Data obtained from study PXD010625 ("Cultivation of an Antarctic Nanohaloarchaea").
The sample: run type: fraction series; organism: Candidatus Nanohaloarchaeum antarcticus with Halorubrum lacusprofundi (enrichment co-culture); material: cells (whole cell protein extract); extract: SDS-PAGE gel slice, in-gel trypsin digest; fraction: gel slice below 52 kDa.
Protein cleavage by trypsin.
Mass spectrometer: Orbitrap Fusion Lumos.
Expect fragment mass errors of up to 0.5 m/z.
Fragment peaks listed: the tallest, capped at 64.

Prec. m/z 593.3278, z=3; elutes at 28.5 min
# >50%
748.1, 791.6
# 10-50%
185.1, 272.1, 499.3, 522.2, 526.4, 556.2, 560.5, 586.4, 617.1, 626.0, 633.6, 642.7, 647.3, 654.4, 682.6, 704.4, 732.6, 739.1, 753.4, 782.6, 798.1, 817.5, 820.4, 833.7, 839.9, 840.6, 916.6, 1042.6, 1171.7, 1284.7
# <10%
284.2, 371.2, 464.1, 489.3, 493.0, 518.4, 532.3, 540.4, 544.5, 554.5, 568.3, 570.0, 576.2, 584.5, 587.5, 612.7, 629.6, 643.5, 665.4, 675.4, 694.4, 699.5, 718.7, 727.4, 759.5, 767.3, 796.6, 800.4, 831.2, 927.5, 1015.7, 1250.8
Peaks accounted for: y13++ or b14++ at 748.1, y14++ at 791.6, y15+++ at 560.5, y13+++ at 499.3, b13-H2O++ at 682.6, y7+ at 840.6, y14-H2O++ at 782.6, y9++ or y14-H2O+++ at 522.2, b14-H2O++ or y13-H2O++ at 739.1, y10++ at 586.4, y15++ at 839.9, y10+ at 1171.7, y6+ at 753.4, y11+ at 1284.7, y9+ at 1042.6, y5+ at 654.4, y12++ at 699.5, y2+ or b3+ at 284.2, y15-H2O++ at 831.2, y8+ at 927.5
First choice: VPSPLLEDSSVEKIHK (secure)
PTMs: none | Molecular formula: C79H132N20O26 | Calculated monoisotopic mass: 1776.9622 Da | Error: -0.3 ppm | Explained intensity: 47% | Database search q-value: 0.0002